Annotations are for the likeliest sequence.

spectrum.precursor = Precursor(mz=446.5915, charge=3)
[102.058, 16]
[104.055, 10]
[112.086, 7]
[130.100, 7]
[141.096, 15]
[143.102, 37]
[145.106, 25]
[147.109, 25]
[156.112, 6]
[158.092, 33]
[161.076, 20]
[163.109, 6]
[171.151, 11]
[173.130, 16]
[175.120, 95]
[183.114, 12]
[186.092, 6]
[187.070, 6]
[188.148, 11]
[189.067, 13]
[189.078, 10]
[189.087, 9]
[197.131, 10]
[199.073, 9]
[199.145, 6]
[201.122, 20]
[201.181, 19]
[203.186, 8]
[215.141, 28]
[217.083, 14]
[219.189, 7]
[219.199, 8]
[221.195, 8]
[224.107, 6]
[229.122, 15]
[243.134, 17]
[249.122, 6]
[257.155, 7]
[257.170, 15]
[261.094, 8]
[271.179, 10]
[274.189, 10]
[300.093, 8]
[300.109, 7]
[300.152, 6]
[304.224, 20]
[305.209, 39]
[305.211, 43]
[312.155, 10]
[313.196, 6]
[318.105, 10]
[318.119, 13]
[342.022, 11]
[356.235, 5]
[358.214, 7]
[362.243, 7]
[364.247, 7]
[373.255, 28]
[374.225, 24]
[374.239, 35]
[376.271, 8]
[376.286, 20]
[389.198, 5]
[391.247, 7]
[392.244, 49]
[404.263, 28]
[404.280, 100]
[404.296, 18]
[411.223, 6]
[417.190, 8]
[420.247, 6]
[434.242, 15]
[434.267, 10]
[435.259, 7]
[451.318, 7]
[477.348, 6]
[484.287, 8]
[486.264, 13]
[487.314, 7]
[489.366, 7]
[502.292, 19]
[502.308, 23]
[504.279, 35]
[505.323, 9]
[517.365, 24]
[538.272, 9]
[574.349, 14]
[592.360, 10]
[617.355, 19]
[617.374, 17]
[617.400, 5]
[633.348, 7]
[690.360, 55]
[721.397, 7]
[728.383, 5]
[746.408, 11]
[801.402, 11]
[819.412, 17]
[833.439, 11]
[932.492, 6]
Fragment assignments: 112.086 [Imm-R-NH3], 158.092 [y1-NH3], 175.120 [y1], 271.179 [y2-NH3], 305.211 [whole tag], 358.214 [y3-NH3], 364.247 [a1], 392.244 [b1], 486.264 [y4-H2O], 487.314 [b2-H2O], 504.279 [y4], 505.323 [b2], 574.349 [b3-H2O], 592.360 [b3], 617.355 [y5], 721.397 [b4], 728.383 [y6-H2O], 746.408 [y6], 833.439 [y7]
Best hit: (itraq8)-SLSELESLR
Certainty: 0.99
Formula: C50[13C]7H100N15[15N]O20; Calculated monoisotopic mass: 1336.7505 Da; Cleavages seen: 6 of 8; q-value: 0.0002; From protein: Oxysterol-binding protein (OSBP, A0ABI8APW9); Location: 239-247; Neutral mass: 1336.753 Da; Order not shown by the fragments: E6-L8

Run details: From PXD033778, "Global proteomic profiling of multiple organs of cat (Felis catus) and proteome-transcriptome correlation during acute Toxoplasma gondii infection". The origin of the sample is Felis catus. Sample conditions: time: 7 days post-infection. Protease: trypsin. Instrument of acquisition: TripleTOF 5600.